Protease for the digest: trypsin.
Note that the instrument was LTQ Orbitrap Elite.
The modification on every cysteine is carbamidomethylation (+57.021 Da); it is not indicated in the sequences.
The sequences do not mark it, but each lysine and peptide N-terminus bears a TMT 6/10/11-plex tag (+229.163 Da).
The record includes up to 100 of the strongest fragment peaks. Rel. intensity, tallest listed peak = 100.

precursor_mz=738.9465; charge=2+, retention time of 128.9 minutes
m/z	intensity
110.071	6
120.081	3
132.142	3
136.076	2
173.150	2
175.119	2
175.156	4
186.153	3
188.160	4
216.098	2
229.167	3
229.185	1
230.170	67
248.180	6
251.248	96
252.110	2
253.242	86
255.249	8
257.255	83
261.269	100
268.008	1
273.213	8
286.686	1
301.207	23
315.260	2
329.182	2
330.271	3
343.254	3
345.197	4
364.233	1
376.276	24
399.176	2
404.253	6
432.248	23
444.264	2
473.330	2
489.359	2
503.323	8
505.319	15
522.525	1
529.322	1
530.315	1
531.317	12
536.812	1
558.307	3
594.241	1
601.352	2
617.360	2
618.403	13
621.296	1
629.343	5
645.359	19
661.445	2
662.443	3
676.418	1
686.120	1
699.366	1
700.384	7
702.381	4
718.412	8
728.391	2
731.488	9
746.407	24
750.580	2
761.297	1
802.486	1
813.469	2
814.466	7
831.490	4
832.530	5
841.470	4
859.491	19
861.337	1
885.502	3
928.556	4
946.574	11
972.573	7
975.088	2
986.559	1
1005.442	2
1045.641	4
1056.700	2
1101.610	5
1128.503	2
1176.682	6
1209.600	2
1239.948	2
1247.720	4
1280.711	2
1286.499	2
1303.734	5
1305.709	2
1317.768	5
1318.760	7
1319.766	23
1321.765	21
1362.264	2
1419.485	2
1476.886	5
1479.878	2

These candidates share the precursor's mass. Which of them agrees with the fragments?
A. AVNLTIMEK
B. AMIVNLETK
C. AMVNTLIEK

C.

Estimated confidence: confident, 99%
Peak annotations:
mz,ion
376.276,y1
505.319,y2
618.403,y3
731.488,y4
832.530,y5
946.574,y6
1045.641,y7
1176.682,y8
301.207,b1
432.248,b2
531.317,b3
645.359,b4
746.407,b5
859.491,b6
972.573,b7
1101.610,b8
728.391,b5-H2O
273.213,a1
404.253,a2
503.323,a3
617.360,a4
718.412,a5
831.490,a6
1476.886,prec
329.182,int NTL
230.170,intact tag